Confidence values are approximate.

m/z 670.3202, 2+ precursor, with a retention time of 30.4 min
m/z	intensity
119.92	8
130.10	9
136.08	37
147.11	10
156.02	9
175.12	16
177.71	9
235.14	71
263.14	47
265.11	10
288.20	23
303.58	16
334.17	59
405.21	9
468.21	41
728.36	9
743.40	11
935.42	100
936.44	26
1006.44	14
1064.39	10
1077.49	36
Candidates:
#1 YVAAPSSSC[Propionamide]DLR (very likely)
Chemical formula: C56H90N16O20S; Backbone bonds with an ion: 5 of 11; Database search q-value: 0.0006; From protein: Methylthioribose-1-phosphate isomerase (MRI1, Q2NL31); Taxon: Bos taurus; Measured neutral mass: 1338.626 Da; Cleavage: one end was not made by the enzyme; Order taken from the database: Y1-V2, P5-D10
Assignments:
136.08	imm(Y)
175.12	y1
235.14	a2
263.14	b2
288.20	y2
334.17	b3
405.21	b4
468.21	y8 2+
935.42	y8
1077.49	y10

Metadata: Source organism: Bos taurus. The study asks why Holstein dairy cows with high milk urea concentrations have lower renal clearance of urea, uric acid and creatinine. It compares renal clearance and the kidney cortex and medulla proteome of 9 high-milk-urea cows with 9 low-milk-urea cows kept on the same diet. Experimental condition: strain: German Holstein; material: kidney cortex and medulla; medium: total mixed ration, 15% crude protein. The peptides come from proteins digested with trypsin. Instrument: Q Exactive HF.